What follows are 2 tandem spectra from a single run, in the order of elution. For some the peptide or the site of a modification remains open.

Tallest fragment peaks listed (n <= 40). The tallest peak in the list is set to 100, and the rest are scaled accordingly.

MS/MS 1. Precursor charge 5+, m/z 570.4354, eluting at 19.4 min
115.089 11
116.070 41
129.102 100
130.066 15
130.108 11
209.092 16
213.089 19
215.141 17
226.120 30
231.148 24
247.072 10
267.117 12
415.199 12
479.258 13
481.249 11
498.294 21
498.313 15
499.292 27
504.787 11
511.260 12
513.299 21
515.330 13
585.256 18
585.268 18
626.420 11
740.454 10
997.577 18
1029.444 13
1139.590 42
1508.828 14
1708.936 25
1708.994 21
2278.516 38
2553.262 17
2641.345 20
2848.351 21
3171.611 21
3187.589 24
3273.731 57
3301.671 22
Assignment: unidentified

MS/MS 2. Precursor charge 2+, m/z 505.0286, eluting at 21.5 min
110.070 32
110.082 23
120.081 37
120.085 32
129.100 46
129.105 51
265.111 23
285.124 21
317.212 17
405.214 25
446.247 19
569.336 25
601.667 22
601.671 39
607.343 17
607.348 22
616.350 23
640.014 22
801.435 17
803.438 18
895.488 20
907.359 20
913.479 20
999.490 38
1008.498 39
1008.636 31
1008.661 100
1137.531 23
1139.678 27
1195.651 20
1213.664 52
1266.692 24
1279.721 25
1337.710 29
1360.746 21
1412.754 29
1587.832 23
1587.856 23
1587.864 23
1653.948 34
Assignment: unknown

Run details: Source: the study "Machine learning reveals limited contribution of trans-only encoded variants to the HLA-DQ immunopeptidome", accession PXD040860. The sample derives from Homo sapiens. Experimental condition: run type: fraction series; strain: IHW09043; material: HLA-homozygous B lymphoblastoid cells; medium: RPMI with 15% fetal bovine serum and sodium pyruvate; extract: HLA-DQ-bound peptides (SPVL3 antibody affinity eluate); fraction: RP-HPLC fraction 21. The peptides under study were measured in the absence of a protease digestion step. MS used: TripleTOF 5600.